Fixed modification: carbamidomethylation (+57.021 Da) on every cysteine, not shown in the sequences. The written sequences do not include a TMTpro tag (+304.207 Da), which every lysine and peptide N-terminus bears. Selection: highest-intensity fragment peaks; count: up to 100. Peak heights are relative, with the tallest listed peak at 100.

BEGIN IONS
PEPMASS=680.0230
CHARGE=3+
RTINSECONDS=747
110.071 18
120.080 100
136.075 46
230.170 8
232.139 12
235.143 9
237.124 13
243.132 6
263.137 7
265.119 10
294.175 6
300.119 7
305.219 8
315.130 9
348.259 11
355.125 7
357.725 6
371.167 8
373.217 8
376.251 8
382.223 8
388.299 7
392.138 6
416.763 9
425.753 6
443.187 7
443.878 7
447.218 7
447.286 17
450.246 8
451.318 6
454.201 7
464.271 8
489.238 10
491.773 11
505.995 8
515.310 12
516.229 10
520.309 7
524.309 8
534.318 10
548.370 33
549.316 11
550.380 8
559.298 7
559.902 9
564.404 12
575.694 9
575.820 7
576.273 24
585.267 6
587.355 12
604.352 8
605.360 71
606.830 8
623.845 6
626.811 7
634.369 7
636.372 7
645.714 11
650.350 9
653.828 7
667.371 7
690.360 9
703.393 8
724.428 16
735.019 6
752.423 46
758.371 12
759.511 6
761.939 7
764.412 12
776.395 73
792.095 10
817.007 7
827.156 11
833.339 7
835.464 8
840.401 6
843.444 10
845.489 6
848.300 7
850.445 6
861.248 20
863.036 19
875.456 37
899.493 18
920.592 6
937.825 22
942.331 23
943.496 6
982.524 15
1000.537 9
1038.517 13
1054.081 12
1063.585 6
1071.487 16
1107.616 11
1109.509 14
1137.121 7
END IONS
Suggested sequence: AASAFFTYVSLSQEGR
Reliability: 99%
Other possibilities: nothing close
Mods: only the fixed ones; Monoisotopic mass: 2037.0492 Da; Backbone bonds with an ion: 12 of 15; Precursor neutral mass: 2037.047 Da; Order not fixed by the main ion series: S10-L11, Q13-E14, G15-R16
Matched peaks: Imm-F 120.080 | Imm-Y 136.075 | y2 232.139 | int(YV-CO) 235.143 | int(TY-CO) 237.124 | int(YV) 263.137 | int(TY) 265.119 | int(QEG) 315.130 | a1 348.259 | b1 376.251 | b2 447.286 | y4 489.238 | b3 534.318 | y5 576.273 | b4 605.360 | a5 724.428 | b5 752.423 | y7-H2O 758.371 | y7 776.395 | y8 875.456 | b6 899.493 | b7-H2O 982.524 | b7 1000.537 | y9 1038.517

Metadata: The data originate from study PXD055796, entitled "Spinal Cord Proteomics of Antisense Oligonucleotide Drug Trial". This sample is of Homo sapiens origin. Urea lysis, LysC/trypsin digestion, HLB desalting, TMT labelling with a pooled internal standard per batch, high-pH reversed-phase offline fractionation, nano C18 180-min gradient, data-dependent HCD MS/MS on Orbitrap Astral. Digestion was done with trypsin. How were the spectra acquired? On Orbitrap Astral, using HCD.